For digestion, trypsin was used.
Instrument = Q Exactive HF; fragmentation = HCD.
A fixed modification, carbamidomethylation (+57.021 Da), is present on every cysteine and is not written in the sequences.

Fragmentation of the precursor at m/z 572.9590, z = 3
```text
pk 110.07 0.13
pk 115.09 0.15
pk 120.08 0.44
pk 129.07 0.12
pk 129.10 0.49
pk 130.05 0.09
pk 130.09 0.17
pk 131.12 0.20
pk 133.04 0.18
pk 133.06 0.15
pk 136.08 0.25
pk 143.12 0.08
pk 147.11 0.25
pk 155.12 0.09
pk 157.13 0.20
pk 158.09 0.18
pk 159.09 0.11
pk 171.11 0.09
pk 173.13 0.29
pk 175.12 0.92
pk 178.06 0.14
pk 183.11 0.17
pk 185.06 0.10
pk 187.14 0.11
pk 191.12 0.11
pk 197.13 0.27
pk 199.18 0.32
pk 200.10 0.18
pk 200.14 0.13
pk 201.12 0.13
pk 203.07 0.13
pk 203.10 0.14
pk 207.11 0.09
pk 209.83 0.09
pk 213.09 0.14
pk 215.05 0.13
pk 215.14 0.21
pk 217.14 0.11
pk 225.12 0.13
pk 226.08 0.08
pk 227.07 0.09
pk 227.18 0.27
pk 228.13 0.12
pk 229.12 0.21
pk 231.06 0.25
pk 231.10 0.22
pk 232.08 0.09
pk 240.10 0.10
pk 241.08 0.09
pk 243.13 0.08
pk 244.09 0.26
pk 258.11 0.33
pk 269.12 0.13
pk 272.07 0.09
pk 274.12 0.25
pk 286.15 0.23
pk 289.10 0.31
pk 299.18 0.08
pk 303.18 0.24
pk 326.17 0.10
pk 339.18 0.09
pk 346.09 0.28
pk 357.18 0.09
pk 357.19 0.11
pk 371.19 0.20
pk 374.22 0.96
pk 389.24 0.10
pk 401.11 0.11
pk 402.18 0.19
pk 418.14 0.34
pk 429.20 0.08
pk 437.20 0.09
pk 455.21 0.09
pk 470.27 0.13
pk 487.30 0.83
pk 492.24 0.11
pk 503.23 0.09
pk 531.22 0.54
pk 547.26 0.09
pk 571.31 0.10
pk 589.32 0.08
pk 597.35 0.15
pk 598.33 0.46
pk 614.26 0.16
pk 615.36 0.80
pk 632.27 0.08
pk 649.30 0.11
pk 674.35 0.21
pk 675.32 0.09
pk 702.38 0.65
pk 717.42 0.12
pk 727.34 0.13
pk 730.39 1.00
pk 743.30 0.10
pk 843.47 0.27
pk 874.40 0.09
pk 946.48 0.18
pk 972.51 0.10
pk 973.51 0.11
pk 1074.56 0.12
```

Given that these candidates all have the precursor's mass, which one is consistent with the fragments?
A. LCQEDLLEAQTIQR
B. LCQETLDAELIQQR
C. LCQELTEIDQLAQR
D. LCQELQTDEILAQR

The answer is C.

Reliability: confident, 98%
Ions assigned:
175.12  y(1) +R
303.18  y(2) +Q
374.22  y(3) +A
487.30  y(4) +L
615.36  y(5) +Q
730.39  y(6) +D
843.47  y(7) +I
972.51  y(8) +E
274.12  b(2) +LC
402.18  b(3) +Q
531.22  b(4) +E
874.40  b(7) +LTE
158.09  y(1)-17
286.15  y(2)-17
357.19  y(3)-17
470.27  y(4)-17
598.33  y(5)-17
727.34  b(6)-18
503.23  a(4)
357.18  int(IDQ)
371.19  int(QEL)
418.14  int(CQE)
133.04  imm(C(cam))
973.51  y(8) isotope